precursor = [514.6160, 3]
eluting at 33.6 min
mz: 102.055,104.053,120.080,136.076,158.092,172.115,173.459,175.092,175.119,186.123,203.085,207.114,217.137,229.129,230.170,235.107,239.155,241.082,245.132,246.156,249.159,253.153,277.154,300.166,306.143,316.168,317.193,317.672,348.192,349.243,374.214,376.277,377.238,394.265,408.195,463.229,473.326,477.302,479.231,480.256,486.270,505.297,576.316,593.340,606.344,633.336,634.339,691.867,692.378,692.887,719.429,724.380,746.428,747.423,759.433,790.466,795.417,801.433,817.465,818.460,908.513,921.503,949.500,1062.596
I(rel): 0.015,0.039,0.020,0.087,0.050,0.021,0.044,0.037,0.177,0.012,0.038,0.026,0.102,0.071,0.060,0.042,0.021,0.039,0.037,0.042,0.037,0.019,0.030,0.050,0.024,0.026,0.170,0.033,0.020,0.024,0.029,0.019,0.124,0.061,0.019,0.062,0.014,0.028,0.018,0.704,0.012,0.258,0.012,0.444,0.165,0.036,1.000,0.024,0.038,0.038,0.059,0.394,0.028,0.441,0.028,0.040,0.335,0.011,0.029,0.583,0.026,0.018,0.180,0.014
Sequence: [+229.1629]-FQELAMIYAAR, secure
Modified residues: a TMT 6/10/11-plex tag on the N-terminus | Chemical formula: C68[13C]4H113N16[15N]O18S | Mass error: -0.8 ppm | Explained intensity: 91% | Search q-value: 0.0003 | Order not fixed by the main ion series: none
Annotation:
- 102.055: E immonium
- 104.053: M immonium
- 120.080: F immonium
- 136.076: Y immonium
- 158.092: y1-NH3
- 175.119: y1
- 203.085: internal-AM
- 207.114: internal-YA-CO
- 217.137: internal-MI-CO
- 229.129: y2-NH3
- 230.170: cleaved tag
- 235.107: internal-YA
- 245.132: internal-MI
- 246.156: y2
- 249.159: internal-IY-CO
- 277.154: internal-IY
- 300.166: y3-NH3
- 306.143: internal-YAA
- 316.168: internal-LAM
- 317.193: y3
- 348.192: internal-IYA
- 349.243: a1
- 377.238: b1
- 408.195: internal-MIY
- 463.229: y4-NH3
- 477.302: a2
- 479.231: internal-AMIY
- 480.256: y4
- 505.297: b2
- 576.316: y5-NH3
- 593.340: y5
- 606.344: a3
- 634.339: b3
- 719.429: a4
- 724.380: y6
- 747.423: b4
- 790.466: a5
- 795.417: y7
- 801.433: b5-NH3
- 818.460: b5
- 921.503: a6
- 949.500: b6

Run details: This one is from Arabidopsis thaliana. Digestion of the proteins employed trypsin. Spectra were acquired by HCD fragmentation; the instrument was Q Exactive.